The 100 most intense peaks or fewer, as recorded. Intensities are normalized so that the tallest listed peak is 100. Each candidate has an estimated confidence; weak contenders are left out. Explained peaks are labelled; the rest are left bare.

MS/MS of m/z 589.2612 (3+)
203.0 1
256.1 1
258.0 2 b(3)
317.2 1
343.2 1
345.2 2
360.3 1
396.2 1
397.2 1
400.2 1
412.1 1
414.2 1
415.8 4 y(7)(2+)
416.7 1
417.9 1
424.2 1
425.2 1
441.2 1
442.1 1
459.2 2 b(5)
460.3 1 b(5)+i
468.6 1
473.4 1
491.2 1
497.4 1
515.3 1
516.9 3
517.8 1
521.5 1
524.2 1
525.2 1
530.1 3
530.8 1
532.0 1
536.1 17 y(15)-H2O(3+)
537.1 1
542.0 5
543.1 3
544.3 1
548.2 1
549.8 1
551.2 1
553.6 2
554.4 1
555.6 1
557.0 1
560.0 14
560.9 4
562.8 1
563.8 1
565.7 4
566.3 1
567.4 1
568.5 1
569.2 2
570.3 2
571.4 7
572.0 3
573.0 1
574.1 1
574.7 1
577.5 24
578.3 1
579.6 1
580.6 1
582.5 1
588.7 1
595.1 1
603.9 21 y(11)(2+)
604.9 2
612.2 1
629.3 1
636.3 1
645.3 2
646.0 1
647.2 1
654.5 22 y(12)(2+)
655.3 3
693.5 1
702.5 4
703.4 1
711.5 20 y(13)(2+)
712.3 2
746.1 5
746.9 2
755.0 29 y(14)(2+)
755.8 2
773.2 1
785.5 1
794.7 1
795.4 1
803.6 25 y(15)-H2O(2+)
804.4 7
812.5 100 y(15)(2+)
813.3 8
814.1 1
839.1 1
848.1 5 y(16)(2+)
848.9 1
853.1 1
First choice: AADSNTSSSDNNSSRPR
Chance of being right: 99%
Runners-up: none found
Elemental formula: C65H108N26O32
Theoretical neutral mass: 1764.7623 Da
Intensity explained: 61%
Backbone bonds with an ion: 7 of 16
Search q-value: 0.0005
Order not fixed by the main ion series: S7-D10, N11-R17

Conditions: The sample was digested using trypsin. Acquisition: CID on LTQ Orbitrap Velos. Fragment tolerance: 0.5 m/z.